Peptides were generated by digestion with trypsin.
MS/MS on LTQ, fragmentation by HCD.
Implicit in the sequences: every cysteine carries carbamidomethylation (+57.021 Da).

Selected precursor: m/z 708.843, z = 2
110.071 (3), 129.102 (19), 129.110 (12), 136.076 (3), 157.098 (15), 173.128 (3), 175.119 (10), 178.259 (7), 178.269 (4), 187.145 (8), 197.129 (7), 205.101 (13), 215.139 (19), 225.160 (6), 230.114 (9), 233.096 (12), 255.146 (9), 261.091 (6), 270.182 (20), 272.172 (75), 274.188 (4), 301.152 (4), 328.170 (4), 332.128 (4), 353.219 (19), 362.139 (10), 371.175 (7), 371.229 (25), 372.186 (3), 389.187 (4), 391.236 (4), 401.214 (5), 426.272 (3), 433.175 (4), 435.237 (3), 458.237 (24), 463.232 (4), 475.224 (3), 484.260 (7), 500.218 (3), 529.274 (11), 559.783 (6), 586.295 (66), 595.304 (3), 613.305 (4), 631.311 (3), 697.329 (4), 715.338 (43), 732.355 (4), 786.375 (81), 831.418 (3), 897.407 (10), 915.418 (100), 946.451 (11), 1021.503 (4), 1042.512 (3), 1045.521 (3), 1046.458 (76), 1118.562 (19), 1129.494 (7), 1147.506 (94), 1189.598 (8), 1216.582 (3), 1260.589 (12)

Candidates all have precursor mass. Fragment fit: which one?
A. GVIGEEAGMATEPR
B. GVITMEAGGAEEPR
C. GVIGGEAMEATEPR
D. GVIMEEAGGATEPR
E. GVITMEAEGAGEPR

Candidate E.

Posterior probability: 99%
Peak annotations:
- 175.119: y1
- 272.172: y2
- 401.214: y3
- 458.237: y4
- 529.274: y5
- 586.295: y6
- 715.338: y7
- 786.375: y8
- 915.418: y9
- 1046.458: y10
- 1147.506: y11
- 1260.589: y12
- 157.098: b2
- 270.182: b3
- 371.229: b4
- 631.311: b6
- 255.146: y2-NH3
- 697.329: y7-H2O
- 897.407: y9-H2O
- 1129.494: y11-H2O
- 353.219: b4-H2O
- 484.260: b5-H2O
- 613.305: b6-H2O
- 129.102: a2
- 187.145: int. IT-CO
- 197.129: int. IT-H2O
- 205.101: int. TM-CO
- 215.139: int. IT
- 233.096: int. TM
- 261.091: int. ME
- 332.128: int. MEA
- 362.139: int. TME
- 433.175: int. TMEA
- 475.224: int. ITME